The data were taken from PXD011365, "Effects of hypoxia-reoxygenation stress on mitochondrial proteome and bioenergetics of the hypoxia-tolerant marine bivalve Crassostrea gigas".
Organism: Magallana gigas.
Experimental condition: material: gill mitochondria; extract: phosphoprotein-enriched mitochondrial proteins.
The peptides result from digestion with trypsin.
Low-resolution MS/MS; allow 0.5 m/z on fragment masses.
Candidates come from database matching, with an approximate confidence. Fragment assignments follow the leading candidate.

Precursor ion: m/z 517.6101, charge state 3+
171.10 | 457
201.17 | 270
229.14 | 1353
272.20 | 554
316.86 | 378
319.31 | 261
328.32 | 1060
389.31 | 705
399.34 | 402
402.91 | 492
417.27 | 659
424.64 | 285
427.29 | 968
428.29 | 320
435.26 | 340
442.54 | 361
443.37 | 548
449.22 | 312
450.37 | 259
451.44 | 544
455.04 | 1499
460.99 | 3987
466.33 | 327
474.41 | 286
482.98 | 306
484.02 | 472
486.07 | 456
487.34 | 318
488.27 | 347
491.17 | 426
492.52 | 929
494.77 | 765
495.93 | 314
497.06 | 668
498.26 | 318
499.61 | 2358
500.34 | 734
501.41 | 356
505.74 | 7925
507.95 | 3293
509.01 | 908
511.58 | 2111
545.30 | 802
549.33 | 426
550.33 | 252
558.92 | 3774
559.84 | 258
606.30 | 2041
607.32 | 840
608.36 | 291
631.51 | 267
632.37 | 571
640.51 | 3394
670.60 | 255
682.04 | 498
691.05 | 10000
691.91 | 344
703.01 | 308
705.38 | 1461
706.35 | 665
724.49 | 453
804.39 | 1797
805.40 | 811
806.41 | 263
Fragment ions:
389.31 → y3
488.27 → y4
545.30 → y5
632.37 → y6
466.33 → y9²⁺
558.92 → y11²⁺
640.51 → y12²⁺
427.29 → y12³⁺
691.05 → y13²⁺
171.10 → b2
272.20 → b3
435.26 → b4
492.52 → b5
Possible sequences: {"GITYGKPTTSGVNQK": "secure"}
Mods: none
Mass error: -1.0 ppm
Intensity explained: 33%
Bond coverage: 9 of 14
Measured neutral mass: 1549.808 Da
Order taken from the database: G1-I2, P7-T9, N13-K15